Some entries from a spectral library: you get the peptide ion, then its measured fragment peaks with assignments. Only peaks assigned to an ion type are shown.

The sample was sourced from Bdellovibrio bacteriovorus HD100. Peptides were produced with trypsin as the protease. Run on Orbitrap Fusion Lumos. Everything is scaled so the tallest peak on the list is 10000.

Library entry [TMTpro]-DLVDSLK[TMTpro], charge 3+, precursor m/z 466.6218
834.453,1004 <b5>
816.442,1284 <b5-H2O>
806.462,190 <a5>
766.464,794 <y4>
747.422,3123 <b4>
651.436,956 <y3>
632.395,1902 <b3>
564.404,1321 <y2>
533.326,7891 <b2>
505.332,1429 <a2>
451.320,10000 <y1>
420.242,4763 <b1>
316.150,828 <internal DSL>
305.215,623 <cleaved tag>
298.140,188 <internal DSL-H2O>
215.103,270 <internal VD>
Est. probability: 99%

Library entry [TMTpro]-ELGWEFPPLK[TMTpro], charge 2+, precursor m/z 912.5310
1066.553,3433 <b6>
919.482,4680 <b5>
905.575,2912 <y5>
790.439,2285 <b4>
762.441,2156 <a4>
758.506,10000 <y4>
661.453,2364 <y3>
604.359,1330 <b3>
547.339,1646 <b2>
451.317,1985 <y1>
434.256,2450 <b1>
Est. probability: 99%

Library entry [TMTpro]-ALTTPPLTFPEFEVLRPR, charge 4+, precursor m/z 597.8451
1390.748,405 <y11>
1374.728,233 <y11-NH3 M+1>
1373.725,213 <y11-NH3>
1289.704,370 <y10>
1272.678,219 <y10-NH3>
1142.628,2690 <y9>
1125.603,1594 <y9-NH3>
1124.627,145 <y9-H2O>
1045.576,262 <y8>
1028.549,398 <y8-NH3>
916.531,674 <y7>
899.507,490 <y7-NH3>
849.470,2328 <y14++>
840.960,597 <y14-NH3++>
801.445,10000 <y13++ M+1>
800.943,8545 <y13++>
792.439,508 <y13-H2O++ M+1>
791.940,381 <y13-H2O++>
769.466,362 <y6>
752.418,3982 <y12++>
695.876,5342 <y11++>
691.429,4468 <b4>
673.419,3462 <b4-H2O>
645.352,2576 <y10++>
590.382,3904 <b3>
572.373,3550 <b3-H2O>
571.818,6606 <y9++>
566.984,4036 <y14+++ M+1>
566.649,3406 <y14+++>
534.298,1071 <y13+++>
489.335,3677 <b2>
461.340,688 <a2>
458.770,1265 <y7++>
409.244,447 <internal TPPL>
376.251,5459 <b1>
348.257,731 <a1>
320.716,540 <y5++>
312.191,1652 <internal PLT>
308.196,789 <internal PPL>
294.180,761 <internal PLT-H2O>
272.171,1035 <y2>
249.123,368 <internal TF>
227.102,434 <internal PE>
221.128,708 <internal TF-CO>
211.144,1610 <internal PL>
183.149,1648 <internal PL-CO>
120.081,793 <Imm-F>
Est. probability: 99%